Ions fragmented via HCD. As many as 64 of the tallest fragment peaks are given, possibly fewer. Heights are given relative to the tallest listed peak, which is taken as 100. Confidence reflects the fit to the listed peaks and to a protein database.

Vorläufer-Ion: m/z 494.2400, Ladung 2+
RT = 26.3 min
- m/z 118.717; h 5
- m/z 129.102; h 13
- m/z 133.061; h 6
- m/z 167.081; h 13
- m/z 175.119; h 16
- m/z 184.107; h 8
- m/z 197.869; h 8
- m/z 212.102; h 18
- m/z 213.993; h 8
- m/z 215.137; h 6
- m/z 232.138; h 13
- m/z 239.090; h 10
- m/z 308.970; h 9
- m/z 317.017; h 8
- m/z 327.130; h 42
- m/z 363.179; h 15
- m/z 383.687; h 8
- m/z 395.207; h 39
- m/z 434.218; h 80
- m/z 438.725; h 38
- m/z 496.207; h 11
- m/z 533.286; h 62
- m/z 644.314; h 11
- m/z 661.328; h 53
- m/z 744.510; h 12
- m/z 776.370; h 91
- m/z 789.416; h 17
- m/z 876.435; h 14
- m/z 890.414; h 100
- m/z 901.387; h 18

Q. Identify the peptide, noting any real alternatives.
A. PNDQVAMGR
Posterior probability: 90%

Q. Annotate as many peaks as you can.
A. 175.119: y1, 232.138: y2, 363.179: y3, 434.218: y4, 533.286: y5, 776.370: y7, 890.414: y8, 212.102: b2, 327.130: b3, 644.314: y6-NH3, 184.107: a2

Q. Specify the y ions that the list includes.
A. y1, y2, y3, y4, y5, y7 and y8.

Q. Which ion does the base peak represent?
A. m/z 890.414 = y8; the last 8 residues (NDQVAMGR), charge 1+.

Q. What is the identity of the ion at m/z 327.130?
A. The annotation at m/z 327.130 is b3, which stands for the first 3 residues (PND), charge 1+.